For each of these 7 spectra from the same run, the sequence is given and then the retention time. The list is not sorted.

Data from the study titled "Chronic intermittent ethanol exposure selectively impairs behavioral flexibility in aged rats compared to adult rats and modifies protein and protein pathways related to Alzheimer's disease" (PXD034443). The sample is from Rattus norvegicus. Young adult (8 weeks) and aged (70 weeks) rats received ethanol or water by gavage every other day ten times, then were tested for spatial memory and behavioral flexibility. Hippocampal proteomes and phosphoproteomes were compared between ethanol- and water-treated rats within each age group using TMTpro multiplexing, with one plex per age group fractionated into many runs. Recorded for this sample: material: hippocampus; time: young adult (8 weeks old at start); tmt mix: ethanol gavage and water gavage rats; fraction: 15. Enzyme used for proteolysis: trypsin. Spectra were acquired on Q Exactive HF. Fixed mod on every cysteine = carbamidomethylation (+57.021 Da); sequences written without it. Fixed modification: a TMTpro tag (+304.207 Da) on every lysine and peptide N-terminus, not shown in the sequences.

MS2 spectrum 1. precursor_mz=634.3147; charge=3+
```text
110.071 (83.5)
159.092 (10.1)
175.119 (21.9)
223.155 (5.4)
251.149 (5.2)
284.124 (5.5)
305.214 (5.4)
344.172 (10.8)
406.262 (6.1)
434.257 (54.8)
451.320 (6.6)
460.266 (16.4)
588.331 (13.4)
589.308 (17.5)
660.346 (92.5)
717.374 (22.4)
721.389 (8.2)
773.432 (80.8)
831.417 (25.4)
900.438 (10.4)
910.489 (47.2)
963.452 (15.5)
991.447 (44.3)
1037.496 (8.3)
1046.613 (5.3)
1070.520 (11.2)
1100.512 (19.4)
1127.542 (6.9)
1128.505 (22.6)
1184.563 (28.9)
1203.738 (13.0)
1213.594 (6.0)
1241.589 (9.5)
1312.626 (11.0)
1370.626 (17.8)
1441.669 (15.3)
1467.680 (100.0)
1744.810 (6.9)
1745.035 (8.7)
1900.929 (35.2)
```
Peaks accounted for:
* 175.119 = y(1) +R
* 460.266 = y(3) +VW
* 589.308 = y(4) +E
* 660.346 = y(5) +A
* 773.432 = y(6) +L
* 910.489 = y(7) +H
* 1070.520 = y(8) +C
* 1127.542 = y(9) +G
* 1184.563 = y(10) +G
* 1370.626 = y(12) +GE
* 1467.680 = y(13) +P
* 434.257 = b(1) +E
* 588.331 = b(3) +PG
* 717.374 = b(4) +E
* 831.417 = b(6) +GG
* 991.447 = b(7) +C
* 1128.505 = b(8) +H
* 1241.589 = b(9) +L
* 1312.626 = b(10) +A
* 1441.669 = b(11) +E
* 344.172 = y(2)-NH3
* 406.262 = a(1)
* 963.452 = a(7)
* 1100.512 = a(8)
* 1213.594 = a(9)
* 1900.929 = p
* 223.155 = internal HL-CO
* 251.149 = internal HL
* 284.124 = internal PGE
* 110.071 = imm. H
* 159.092 = imm. W
* 305.214 = cleaved tag
Peptide matches:
1) EPGEGGCHLAEVWR	secure, 99%
RT: 46.7 min

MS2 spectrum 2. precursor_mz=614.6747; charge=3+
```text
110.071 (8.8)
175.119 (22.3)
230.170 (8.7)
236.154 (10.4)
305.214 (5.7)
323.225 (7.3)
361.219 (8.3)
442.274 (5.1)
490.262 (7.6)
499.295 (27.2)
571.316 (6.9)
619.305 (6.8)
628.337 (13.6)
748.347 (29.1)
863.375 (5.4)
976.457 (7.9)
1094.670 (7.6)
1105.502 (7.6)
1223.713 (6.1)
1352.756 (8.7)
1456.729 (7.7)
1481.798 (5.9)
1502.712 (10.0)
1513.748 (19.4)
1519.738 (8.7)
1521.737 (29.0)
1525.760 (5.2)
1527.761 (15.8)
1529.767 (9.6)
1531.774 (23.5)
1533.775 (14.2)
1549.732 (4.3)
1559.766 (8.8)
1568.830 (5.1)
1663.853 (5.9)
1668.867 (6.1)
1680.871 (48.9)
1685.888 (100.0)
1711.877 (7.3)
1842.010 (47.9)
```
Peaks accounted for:
* 175.119 = y(1) +R
* 361.219 = y(3) +SV
* 490.262 = y(4) +E
* 619.305 = y(5) +E
* 748.347 = y(6) +E
* 863.375 = y(7) +D
* 976.457 = y(8) +L
* 1105.502 = y(9) +E
* 1094.670 = b(4)
* 1223.713 = b(5) +E
* 1352.756 = b(6) +E
* 1481.798 = b(7) +E
* 1568.830 = b(8) +S
* 1842.010 = p
* 305.214 = cleaved tag
Peptide matches:
1) KELDEEESVR	secure, 99%
RT: 35.2 min

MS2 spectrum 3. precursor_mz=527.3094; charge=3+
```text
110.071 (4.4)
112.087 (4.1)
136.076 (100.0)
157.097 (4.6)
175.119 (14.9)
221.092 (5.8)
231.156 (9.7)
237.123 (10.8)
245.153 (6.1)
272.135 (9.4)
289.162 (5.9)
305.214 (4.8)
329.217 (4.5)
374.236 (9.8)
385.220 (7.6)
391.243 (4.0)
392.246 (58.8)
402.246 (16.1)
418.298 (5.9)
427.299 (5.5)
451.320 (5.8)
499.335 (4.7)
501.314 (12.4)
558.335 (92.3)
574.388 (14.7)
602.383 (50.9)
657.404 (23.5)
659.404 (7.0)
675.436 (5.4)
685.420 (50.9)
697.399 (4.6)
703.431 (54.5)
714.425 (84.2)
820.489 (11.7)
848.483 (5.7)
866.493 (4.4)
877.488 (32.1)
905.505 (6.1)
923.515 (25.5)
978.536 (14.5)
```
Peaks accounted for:
* 175.119 = y(1) +R
* 289.162 = y(2) +N
* 402.246 = y(3) +L
* 501.314 = y(4) +V
* 558.335 = y(5) +G
* 657.404 = y(6) +V
* 714.425 = y(7) +G
* 877.488 = y(8) +Y
* 978.536 = y(9) +T
* 392.246 = b(1) +S
* 602.383 = b(3) +PL
* 703.431 = b(4) +T
* 866.493 = b(5) +Y
* 923.515 = b(6) +G
* 272.135 = y(2)-NH3
* 385.220 = y(3)-NH3
* 697.399 = y(7)-NH3
* 685.420 = b(4)-H2O
* 848.483 = b(5)-H2O
* 905.505 = b(6)-H2O
* 574.388 = a(3)
* 675.436 = a(4)
* 157.097 = internal GV
* 221.092 = internal YG
* 112.087 = imm. R-NH3
* 136.076 = imm. Y
* 305.214 = cleaved tag
Peptide matches:
1) SPLTYGVGVLNR	secure, 99%
RT: 71.2 min

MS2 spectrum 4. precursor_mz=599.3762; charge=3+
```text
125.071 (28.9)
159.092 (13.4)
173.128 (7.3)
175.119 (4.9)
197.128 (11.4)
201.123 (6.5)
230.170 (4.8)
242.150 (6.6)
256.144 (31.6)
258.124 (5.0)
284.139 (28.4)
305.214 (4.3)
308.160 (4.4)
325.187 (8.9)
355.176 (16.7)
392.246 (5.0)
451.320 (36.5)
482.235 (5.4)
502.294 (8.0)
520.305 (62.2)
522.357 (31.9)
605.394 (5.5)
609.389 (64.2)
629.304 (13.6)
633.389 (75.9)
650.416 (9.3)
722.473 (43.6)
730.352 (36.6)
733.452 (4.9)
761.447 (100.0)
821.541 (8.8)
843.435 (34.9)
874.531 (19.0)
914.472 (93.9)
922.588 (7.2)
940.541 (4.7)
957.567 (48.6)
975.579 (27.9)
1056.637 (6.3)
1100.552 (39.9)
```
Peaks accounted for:
* 451.320 = y(1) +K
* 522.357 = y(2) +A
* 609.389 = y(3) +S
* 722.473 = y(4) +I
* 821.541 = y(5) +V
* 922.588 = y(6) +T
* 392.246 = b(1) +S
* 520.305 = b(2) +Q
* 633.389 = b(3) +L
* 761.447 = b(4) +Q
* 874.531 = b(5) +I
* 975.579 = b(6) +T
* 502.294 = b(2)-H2O
* 957.567 = b(6)-H2O
* 1056.637 = b(7)-H2O
* 605.394 = a(3)
* 733.452 = a(4)
* 173.128 = internal TV-CO
* 201.123 = internal TV
* 242.150 = internal QL
* 305.214 = cleaved tag
Peptide matches:
1) SQLQITVISAK	secure, 99%
RT: 71.8 min

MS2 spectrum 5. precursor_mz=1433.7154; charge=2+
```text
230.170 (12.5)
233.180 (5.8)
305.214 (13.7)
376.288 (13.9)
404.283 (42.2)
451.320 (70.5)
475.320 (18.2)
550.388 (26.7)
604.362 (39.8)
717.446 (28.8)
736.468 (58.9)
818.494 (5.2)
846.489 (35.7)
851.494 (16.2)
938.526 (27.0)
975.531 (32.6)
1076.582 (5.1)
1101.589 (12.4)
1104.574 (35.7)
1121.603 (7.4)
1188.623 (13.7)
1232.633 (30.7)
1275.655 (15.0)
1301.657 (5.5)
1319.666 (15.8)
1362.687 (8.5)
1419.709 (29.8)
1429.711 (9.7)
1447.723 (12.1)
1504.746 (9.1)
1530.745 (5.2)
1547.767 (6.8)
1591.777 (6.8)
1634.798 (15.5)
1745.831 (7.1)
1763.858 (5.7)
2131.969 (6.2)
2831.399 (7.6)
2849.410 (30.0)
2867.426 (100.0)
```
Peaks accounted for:
* 451.320 = y(1) +K
* 550.388 = y(2) +V
* 736.468 = y(3) +W
* 851.494 = y(4) +D
* 938.526 = y(5) +S
* 1101.589 = y(6) +Y
* 1188.623 = y(7) +S
* 1275.655 = y(8) +S
* 1362.687 = y(9) +S
* 1419.709 = y(10) +G
* 1547.767 = y(11) +Q
* 1634.798 = y(12) +S
* 404.283 = b(1) +V
* 475.320 = b(2) +A
* 604.362 = b(3) +E
* 717.446 = b(4) +L
* 846.489 = b(5) +E
* 975.531 = b(6) +E
* 1104.574 = b(7) +E
* 1232.633 = b(8) +Q
* 1319.666 = b(9) +S
* 1447.723 = b(10) +Q
* 1504.746 = b(11) +G
* 1591.777 = b(12) +S
* 1530.745 = y(11)-NH3
* 1745.831 = y(13)-NH3
* 2131.969 = y(16)-H2O
* 1301.657 = b(9)-H2O
* 1429.711 = b(10)-H2O
* 376.288 = a(1)
* 818.494 = a(5)
* 1076.582 = a(7)
* 305.214 = cleaved tag
Peptide matches:
1) VAELEEEQSQGSSSYSDWVK	secure, 99%
RT: 76.1 min

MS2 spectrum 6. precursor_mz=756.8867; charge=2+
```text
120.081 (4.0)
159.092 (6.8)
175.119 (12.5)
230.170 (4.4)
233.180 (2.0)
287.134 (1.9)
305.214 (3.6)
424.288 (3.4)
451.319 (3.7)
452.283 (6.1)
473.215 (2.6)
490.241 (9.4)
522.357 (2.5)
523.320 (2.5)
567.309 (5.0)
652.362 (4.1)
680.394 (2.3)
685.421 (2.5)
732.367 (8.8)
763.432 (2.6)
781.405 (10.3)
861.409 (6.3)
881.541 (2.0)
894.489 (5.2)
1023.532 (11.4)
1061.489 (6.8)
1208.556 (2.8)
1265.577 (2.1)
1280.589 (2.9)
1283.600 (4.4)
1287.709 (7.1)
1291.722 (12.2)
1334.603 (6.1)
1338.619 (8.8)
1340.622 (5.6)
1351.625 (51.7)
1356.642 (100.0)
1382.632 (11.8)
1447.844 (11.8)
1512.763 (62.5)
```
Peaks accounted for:
* 175.119 = y(1) +R
* 490.241 = y(3) +WE
* 732.367 = y(5) +LE
* 861.409 = y(6) +E
* 1061.489 = y(8) +AE
* 452.283 = b(1) +F
* 523.320 = b(2) +A
* 652.362 = b(3) +E
* 781.405 = b(4) +E
* 894.489 = b(5) +L
* 1023.532 = b(6) +E
* 287.134 = y(2)-NH3
* 473.215 = y(3)-NH3
* 424.288 = a(1)
* 1512.763 = p
* 120.081 = imm. F
* 159.092 = imm. W
* 305.214 = cleaved tag
Peptide matches:
1) FAEELEWER	secure, 99%
RT: 71.9 min

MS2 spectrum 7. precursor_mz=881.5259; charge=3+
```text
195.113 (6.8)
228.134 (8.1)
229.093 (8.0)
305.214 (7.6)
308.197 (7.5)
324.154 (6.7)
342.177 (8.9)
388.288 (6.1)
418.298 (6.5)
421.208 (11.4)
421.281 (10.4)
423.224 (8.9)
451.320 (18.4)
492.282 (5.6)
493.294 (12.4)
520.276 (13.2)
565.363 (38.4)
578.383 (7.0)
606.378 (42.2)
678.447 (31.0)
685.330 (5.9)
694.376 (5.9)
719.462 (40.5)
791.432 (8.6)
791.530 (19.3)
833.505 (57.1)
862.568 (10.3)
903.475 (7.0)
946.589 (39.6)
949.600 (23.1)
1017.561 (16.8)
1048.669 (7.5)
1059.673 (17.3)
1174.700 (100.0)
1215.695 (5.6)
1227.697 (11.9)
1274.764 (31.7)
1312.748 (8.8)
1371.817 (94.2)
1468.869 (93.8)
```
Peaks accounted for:
* 451.320 = y(1) +K
* 565.363 = y(2) +N
* 678.447 = y(3) +I
* 791.530 = y(4) +L
* 862.568 = y(5) +A
* 949.600 = y(6) +S
* 1048.669 = y(7) +V
* 1274.764 = y(9) +PE
* 1371.817 = y(10) +P
* 1468.869 = y(11) +P
* 493.294 = b(2) +ST
* 606.378 = b(3) +I
* 719.462 = b(4) +I
* 833.505 = b(5) +N
* 946.589 = b(6) +L
* 1059.673 = b(7) +L
* 1174.700 = b(8) +D
* 578.383 = a(3)
* 195.113 = internal PP
* 228.134 = internal IN
* 324.154 = internal PPE
* 421.208 = internal PPPE
* 423.224 = internal LDPP
* 520.276 = internal PPPEV
* 305.214 = cleaved tag
Peptide matches:
1) STIINLLDPPPEVSALINK	secure, 99%
RT: 103.2 min